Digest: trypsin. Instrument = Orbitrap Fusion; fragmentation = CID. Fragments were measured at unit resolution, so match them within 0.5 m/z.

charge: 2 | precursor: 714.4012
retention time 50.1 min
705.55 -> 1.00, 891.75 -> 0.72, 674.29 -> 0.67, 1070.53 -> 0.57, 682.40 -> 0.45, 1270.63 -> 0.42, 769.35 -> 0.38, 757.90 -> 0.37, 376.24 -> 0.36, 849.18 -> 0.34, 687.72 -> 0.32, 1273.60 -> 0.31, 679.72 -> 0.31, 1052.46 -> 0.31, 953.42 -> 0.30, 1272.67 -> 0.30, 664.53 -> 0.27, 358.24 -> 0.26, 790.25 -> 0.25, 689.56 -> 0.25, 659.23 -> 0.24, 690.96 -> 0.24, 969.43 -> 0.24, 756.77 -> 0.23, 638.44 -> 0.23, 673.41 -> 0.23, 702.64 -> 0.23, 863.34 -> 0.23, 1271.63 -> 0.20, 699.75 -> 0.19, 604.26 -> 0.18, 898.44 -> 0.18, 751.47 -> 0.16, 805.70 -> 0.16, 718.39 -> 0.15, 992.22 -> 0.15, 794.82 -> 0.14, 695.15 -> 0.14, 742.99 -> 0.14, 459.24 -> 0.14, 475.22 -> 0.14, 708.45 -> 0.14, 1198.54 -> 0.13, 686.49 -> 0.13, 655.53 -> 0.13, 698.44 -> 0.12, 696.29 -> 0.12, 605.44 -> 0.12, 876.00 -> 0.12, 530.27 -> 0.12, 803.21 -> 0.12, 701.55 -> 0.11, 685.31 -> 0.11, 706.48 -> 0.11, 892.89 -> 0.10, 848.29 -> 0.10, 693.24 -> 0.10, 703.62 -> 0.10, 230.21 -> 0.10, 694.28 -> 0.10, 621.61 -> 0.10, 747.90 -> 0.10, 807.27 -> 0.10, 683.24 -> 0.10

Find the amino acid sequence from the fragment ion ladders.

Taking the precursor at m/z 714.4012 with its charge of 2+, we get a neutral mass of 1426.788 Da.

We read the y series from the C-terminus, starting from water plus a proton (19.018):
y1 376.24: +357.22 = K(+229.16)
y2 475.22: +98.98 = V
y3 638.44: +163.22 = Y
y4 769.35: +130.91 = M
y5 898.44: +129.09 = E
y6 969.43: +70.99 = A
y7 1070.53: +101.10 = T
Mass difference, last y ion to MH+: 357.27 = Q with the terminal +229.16

The b series goes from the N-terminus, and its starting value is a proton (1.007):
b2 459.24: +458.23 = a gap (could be D + N, or Q + T, after taking off the terminal +229.16, in either order)
b3 530.27: +71.03 = A
b4 659.23: +128.96 = E
b5 790.25: +131.02 = M
b6 953.42: +163.17 = Y
b7 1052.46: +99.04 = V
Spacing between the final b ion and MH+ minus water: 357.32 = K(+229.16)

Assigned peptide [TMT6plex]-QTAEMYVK[TMT6plex], theoretical mass 1426.790 Da.

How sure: 99%
Ion assignments: 705.55 = prec-H2O²⁺ | 1070.53 = y(7) | 769.35 = y(4) | 376.24 = y(1) | 1052.46 = b(7) | 953.42 = b(6) | 358.24 = b(1) or y(1)-H2O | 790.25 = b(5) | 659.23 = b(4) | 969.43 = y(6) | 638.44 = y(3) | 898.44 = y(5) | 459.24 = b(2) | 475.22 = y(2) | 530.27 = b(3)